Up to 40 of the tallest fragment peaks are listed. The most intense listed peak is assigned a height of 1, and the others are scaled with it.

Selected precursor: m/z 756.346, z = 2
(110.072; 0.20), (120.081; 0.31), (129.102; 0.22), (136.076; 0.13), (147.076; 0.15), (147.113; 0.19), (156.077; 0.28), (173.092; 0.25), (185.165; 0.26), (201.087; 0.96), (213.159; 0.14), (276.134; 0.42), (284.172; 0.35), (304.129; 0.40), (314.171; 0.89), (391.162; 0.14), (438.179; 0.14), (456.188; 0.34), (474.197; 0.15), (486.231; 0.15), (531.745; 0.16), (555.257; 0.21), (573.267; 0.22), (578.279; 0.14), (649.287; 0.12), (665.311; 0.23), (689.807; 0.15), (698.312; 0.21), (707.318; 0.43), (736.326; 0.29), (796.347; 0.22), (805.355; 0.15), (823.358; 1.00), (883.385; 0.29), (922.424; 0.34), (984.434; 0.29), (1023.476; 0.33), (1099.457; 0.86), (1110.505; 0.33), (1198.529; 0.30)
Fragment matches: 147.113 [y1 +K] | 578.279 [y5] | 665.311 [y6 +S] | 796.347 [y7 +M] | 883.385 [y8 +S] | 984.434 [y9 +T] | 1099.457 [y10 +D] | 1198.529 [y11 +V] | 201.087 [b2 +AE] | 314.171 [b3 +L] | 129.102 [y1-H2O] | 173.092 [a2]
ID: AELVDTSMSSEQSK (confidence 0.99)
Modified residues: none | Molecular formula: C60H102N16O27S | Backbone bonds with an ion: 9 of 13 | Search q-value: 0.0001 | From protein: Axoneme-associated protein GASP-180 (GL50803_0013475, A0A644F9I4) | Protein positions: 397-410 | Stretches of unproven order: A1-E2, S10-S13

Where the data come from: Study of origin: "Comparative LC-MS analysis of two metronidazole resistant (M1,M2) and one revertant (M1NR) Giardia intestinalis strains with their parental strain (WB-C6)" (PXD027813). Origin (species): Giardia lamblia ATCC 50803. Experimental condition: material: trophozoite cells; medium: TYI-S-33; strain: WB-C6; genotype: parental, metronidazole sensitive. The protease used was trypsin. Fragmentation by HCD; spectra measured on Q Exactive Plus.